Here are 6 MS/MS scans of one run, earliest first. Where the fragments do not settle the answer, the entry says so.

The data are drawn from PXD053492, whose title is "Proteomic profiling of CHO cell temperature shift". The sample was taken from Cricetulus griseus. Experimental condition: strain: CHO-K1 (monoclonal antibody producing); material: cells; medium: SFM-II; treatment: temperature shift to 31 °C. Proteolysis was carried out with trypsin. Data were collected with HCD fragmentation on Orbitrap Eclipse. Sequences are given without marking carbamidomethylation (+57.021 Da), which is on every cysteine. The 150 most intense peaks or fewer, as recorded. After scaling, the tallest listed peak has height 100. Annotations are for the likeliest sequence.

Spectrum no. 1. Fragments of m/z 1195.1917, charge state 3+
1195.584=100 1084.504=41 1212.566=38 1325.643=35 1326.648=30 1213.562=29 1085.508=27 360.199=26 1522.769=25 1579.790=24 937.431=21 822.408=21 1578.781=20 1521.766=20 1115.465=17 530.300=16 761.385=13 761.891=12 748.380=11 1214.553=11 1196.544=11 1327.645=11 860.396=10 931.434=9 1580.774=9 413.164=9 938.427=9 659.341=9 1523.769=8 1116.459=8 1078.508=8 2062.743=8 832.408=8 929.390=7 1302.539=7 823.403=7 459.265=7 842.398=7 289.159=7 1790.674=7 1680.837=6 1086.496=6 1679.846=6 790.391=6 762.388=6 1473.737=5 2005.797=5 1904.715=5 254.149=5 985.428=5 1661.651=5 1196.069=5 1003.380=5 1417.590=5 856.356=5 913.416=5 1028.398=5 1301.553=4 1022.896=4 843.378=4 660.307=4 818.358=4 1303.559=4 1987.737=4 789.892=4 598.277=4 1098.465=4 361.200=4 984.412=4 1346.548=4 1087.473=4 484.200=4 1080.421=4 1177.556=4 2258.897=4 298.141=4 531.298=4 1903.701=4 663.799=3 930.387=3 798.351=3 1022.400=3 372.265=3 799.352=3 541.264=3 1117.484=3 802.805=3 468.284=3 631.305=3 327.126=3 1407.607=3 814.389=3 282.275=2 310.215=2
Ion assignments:
| m/z | ion |
|---|---|
| 289.16 | y2 |
| 360.20 | y3 |
| 459.27 | y4 |
| 530.30 | y5 |
| 659.34 | y6 |
| 822.41 | y7 |
| 937.43 | y8 |
| 1084.50 | y9 |
| 1212.57 | y10 |
| 1325.64 | y11 |
| 1521.77 | y13 |
| 761.39 | y13 2+ |
| 1578.78 | y14 |
| 789.89 | y14 2+ |
| 1679.85 | y15 |
| 413.16 | b4 |
| 484.20 | b5 |
| 856.36 | b8 |
| 984.41 | b9 |
| 1115.47 | b10 |
| 1301.55 | b11 |
| 1904.72 | b16 |
| 2005.80 | b17 |
| 1003.38 | b17 2+ |
| 2062.74 | b18 |
| 1080.42 | b19 2+ |
| 2258.90 | b20 |
| 598.28 | y10-NH3 2+ |
| 1987.74 | b17-H2O |
| 1087.47 | a10 |
| 254.15 | int. GPV |
| 298.14 | int. PEA |
| 361.20 | y3 M+1 |
| 761.89 | y13 2+ M+1 |
| 762.39 | y13 2+ M+2 |
| 790.39 | y14 2+ M+1 |
| 938.43 | y8 M+1 |
| 1085.51 | y9 M+1 |
| 1116.46 | b10 M+1 |
| 1213.56 | y10 M+1 |
| 1326.65 | y11 M+1 |
| 1327.65 | y11 M+2 |
| 1522.77 | y13 M+1 |
| 1523.77 | y13 M+2 |
| 1579.79 | y14 M+1 |
| 1680.84 | y15 M+1 |
Leading candidate: ADPEADKEQMWDDEEN(+0.98)TGPVLQFDYEAVANR
Est. probability: 35%
Runners-up: ADPEADKEQMWDDEENTGPVLQFDYEAVANR with an M+1 precursor 20%
The extra dalton could be deamidation or an isotope peak.

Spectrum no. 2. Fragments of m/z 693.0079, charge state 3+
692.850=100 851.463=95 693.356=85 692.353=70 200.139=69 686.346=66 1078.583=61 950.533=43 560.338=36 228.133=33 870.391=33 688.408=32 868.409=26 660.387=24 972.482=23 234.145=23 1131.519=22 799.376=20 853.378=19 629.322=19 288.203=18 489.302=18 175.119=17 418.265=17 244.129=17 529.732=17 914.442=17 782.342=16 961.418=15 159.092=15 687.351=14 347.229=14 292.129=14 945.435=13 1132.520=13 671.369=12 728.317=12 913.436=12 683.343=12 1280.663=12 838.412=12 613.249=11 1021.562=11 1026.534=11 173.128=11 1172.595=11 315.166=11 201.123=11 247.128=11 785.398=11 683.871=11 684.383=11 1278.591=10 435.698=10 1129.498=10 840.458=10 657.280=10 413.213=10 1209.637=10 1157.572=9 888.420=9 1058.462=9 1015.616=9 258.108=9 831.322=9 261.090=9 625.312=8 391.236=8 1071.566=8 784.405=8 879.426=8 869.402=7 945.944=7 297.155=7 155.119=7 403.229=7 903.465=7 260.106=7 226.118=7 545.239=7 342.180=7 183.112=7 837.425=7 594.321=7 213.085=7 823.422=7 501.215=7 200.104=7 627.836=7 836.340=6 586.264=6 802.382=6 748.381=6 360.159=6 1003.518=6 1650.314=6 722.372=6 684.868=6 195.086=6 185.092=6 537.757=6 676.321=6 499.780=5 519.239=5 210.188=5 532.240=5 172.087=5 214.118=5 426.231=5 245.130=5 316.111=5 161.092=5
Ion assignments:
| m/z | ion |
|---|---|
| 175.12 | y1 |
| 288.20 | y2 |
| 403.23 | y3 |
| 629.32 | y5 |
| 315.17 | y5 2+ |
| 686.35 | y6 |
| 1003.52 | y9 |
| 961.42 | b8 |
| 537.76 | b9 2+ |
| 1131.52 | b10 |
| 1278.59 | b11 |
| 687.35 | y6 M+1 |
| 1132.52 | b10 M+1 |
Leading candidate: NFHINYGDLGFLGPEDLR
Est. probability: 90%

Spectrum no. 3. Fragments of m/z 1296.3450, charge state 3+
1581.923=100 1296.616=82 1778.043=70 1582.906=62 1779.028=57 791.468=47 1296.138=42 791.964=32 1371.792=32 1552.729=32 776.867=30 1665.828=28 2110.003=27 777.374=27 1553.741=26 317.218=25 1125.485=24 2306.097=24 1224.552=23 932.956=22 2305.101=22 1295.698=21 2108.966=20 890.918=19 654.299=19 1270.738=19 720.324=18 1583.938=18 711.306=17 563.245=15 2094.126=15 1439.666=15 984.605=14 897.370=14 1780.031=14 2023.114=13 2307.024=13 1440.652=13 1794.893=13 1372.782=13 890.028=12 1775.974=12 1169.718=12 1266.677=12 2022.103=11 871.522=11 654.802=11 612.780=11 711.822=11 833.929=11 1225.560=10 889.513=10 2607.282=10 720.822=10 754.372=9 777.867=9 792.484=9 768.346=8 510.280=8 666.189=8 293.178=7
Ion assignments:
| m/z | ion |
|---|---|
| 317.22 | y3 |
| 871.52 | y8 |
| 984.61 | y9 |
| 1270.74 | y12 |
| 1371.79 | y13 |
| 1581.92 | y15 |
| 791.47 | y15 2+ |
| 1778.04 | y17 |
| 889.51 | y17 2+ |
| 2022.10 | y19 |
| 711.31 | b6 |
| 897.37 | b8 |
| 1125.49 | b10 |
| 563.25 | b10 2+ |
| 1224.55 | b11 |
| 612.78 | b11 2+ |
| 1439.67 | b13 |
| 720.32 | b13 2+ |
| 1552.73 | b14 |
| 776.87 | b14 2+ |
| 1665.83 | b15 |
| 932.96 | b17 2+ |
| 2108.97 | b19 |
| 2305.10 | b21 |
| 654.30 | b12-H2O 2+ |
| 711.82 | b13-NH3 2+ |
| 768.35 | b14-NH3 2+ |
| 654.80 | b12-H2O 2+ M+1 |
| 720.82 | b13 2+ M+1 |
| 777.37 | b14 2+ M+1 |
| 791.96 | y15 2+ M+1 |
| 1225.56 | b11 M+1 |
| 1553.74 | b14 M+1 |
| 2023.11 | y19 M+1 |
| 2306.10 | b21 M+1 |
Leading candidate: M(+15.99)IHTPDADLDVTNILQADEPVPLTTNALDLNLVLGK with an M+1 precursor
Est. probability: 85%

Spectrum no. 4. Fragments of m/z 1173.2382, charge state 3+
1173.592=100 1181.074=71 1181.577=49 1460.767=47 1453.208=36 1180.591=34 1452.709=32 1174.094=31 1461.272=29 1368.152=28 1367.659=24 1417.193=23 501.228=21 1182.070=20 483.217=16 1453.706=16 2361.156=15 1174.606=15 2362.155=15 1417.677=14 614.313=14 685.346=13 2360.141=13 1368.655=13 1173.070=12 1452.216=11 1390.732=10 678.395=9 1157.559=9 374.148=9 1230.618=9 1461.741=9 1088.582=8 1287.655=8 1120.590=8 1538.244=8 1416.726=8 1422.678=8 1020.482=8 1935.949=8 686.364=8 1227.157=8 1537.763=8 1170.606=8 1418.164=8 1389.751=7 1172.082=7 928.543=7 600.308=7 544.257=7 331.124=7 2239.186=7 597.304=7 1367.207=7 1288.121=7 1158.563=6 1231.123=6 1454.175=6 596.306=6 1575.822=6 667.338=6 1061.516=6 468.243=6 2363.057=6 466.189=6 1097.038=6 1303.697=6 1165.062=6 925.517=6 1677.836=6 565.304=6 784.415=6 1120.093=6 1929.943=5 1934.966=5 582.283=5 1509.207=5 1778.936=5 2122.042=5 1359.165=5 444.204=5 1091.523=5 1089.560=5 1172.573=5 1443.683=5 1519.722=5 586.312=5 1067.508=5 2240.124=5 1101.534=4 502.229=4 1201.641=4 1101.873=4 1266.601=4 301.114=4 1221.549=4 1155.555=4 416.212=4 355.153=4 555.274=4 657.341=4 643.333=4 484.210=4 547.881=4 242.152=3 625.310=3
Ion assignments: no assignments
Leading candidate: unassigned

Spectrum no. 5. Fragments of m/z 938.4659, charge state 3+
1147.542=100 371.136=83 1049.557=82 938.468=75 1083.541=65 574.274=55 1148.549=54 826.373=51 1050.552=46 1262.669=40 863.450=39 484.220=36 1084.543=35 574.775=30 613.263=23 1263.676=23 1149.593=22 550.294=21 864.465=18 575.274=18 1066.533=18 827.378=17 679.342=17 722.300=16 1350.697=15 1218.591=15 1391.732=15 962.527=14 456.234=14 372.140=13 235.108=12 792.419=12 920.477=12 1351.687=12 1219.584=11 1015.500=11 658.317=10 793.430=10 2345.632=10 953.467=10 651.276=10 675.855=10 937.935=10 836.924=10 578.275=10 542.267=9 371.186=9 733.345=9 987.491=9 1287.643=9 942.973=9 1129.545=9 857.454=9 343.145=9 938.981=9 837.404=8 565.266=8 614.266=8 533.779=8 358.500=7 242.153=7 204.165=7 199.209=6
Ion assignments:
| m/z | ion |
|---|---|
| 651.28 | y5 |
| 722.30 | y6 |
| 1147.54 | y11 |
| 574.27 | y11 2+ |
| 1218.59 | y12 |
| 235.11 | b2 |
| 578.28 | b5 |
| 953.47 | b8 |
| 1066.53 | b9 |
| 1350.70 | b13 |
| 658.32 | y6-CH4SO |
| 1083.54 | y11-CH4SO |
| 1129.55 | y11-H2O |
| 565.27 | y11-H2O 2+ |
| 574.78 | y11 2+ M+1 |
| 575.27 | y11 2+ M+2 |
| 1084.54 | y11-CH4SO M+1 |
| 1148.55 | y11 M+1 |
| 1219.58 | y12 M+1 |
Leading candidate: YAETLFDILVAGGMLAPGGTLADDVM(+15.99)R with an M+1 precursor
Est. probability: 90%

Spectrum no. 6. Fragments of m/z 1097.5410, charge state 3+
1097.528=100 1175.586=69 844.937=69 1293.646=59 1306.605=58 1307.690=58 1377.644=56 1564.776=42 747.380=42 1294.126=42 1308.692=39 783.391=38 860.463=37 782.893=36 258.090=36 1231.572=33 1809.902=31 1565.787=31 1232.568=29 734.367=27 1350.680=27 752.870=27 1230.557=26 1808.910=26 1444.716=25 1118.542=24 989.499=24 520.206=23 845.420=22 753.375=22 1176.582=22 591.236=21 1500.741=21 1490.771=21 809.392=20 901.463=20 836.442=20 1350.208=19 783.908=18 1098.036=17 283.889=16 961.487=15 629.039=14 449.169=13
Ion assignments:
| m/z | ion |
|---|---|
| 836.44 | y7 |
| 1307.69 | y11 |
| 734.37 | y12 2+ |
| 1564.78 | y13 |
| 782.89 | y13 2+ |
| 1808.91 | y15 |
| 961.49 | y16 2+ |
| 1175.59 | y20 2+ |
| 1444.72 | y24 2+ |
| 783.39 | y13 2+ M+1 |
| 1308.69 | y11 M+1 |
| 1565.79 | y13 M+1 |
| 1809.90 | y15 M+1 |
Leading candidate: EGQSFIYDLDSILPFPCPFNIYVQDALK with an M+1 precursor
Est. probability: 90%